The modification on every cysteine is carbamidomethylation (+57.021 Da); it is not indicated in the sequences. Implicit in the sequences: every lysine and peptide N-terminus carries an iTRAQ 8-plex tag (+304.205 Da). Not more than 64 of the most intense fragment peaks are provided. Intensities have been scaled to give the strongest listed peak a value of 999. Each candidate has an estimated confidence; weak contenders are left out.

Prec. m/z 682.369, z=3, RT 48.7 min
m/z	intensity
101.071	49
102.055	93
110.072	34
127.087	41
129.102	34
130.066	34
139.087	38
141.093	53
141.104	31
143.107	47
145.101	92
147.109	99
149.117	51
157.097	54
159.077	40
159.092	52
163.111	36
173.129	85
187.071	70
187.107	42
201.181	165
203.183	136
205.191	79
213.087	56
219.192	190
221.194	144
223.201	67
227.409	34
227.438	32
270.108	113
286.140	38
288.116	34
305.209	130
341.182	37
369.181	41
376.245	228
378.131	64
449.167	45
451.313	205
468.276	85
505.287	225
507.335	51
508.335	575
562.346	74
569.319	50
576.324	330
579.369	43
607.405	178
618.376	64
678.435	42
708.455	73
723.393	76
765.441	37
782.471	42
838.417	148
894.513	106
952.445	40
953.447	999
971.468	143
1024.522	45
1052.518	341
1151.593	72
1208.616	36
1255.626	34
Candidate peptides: {"AEAFDDVVGETVGK": 0.99}
Modified residues: only the fixed ones
Bond coverage: 13 of 13
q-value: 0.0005
Peak identities:
451.313,y1
508.335,y2
607.405,y3
708.455,y4
894.513,y6
376.245,b1
505.287,b2
576.324,b3
723.393,b4
838.417,b5
953.447,b6
1052.518,b7
1151.593,b8
1208.616,b9
1024.522,a7
129.102,internal-VG-CO
157.097,internal-VG
159.077,internal-GE-CO
187.071,internal-GE
270.108,internal-GET-H2O
286.140,internal-VGE
288.116,internal-GET
449.167,internal-AFDD
102.055,immonium E
305.209,whole tag

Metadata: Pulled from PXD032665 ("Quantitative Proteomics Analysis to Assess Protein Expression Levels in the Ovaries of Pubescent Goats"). The analysed material came from Capra hircus. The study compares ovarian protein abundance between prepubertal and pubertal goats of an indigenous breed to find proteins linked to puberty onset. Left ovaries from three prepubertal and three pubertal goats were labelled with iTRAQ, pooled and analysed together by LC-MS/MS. Recorded for this sample: strain: Anhui white goat; material: ovary; itraq mix: prepubertal and pubertal ovaries. Protein digestion was performed with trypsin. The data come from Q Exactive HF.